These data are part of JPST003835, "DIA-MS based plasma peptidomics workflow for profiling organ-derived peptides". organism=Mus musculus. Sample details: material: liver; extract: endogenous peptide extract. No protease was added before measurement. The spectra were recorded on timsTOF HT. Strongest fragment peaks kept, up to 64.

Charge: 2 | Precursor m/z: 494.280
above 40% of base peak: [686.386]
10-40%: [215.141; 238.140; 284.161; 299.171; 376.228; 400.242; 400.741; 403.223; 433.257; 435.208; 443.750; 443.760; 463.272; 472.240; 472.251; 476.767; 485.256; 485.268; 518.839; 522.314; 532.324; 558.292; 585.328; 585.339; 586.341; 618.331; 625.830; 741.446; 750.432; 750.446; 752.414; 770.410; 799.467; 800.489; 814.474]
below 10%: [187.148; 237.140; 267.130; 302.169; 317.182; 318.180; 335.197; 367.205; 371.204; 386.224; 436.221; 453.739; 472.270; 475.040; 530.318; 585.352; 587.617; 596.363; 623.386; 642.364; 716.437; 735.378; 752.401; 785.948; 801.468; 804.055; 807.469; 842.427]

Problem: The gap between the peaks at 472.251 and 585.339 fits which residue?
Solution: The gap comes to 113.088. The residue that fits is leucine or isoleucine (L/I), residue mass 113.084.

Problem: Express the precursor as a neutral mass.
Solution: 986.545 Da, from (m/z − 1.00728) × 2.

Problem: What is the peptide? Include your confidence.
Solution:
1) STLTLTSKH [very high, 99%]

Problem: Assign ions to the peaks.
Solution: y3 +SKH (371.20), y4 +T (472.25), y5 +L (585.34), y6 +T (686.39), y7 +L (799.47), y7++ (400.24), b3 +STL (302.17), b4 +T (403.22), b3-H2O (284.16), b8-H2O (814.47), p-H2O++ (485.27), internal TSK-H2O (299.17), internal TSK (317.18)

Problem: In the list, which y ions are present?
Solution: y3, y4, y5, y6 and y7.

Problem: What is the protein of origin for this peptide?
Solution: FERRY endosomal RAB5 effector complex subunit 3 (Ferry3, Q91YN0), residues 544 to 552 (not unique: other genes encoding it, 1).

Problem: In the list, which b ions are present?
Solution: b3 and b4.

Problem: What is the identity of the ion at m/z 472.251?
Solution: m/z 472.251 corresponds to y4, i.e. the last 4 residues (TSKH), charge 1+.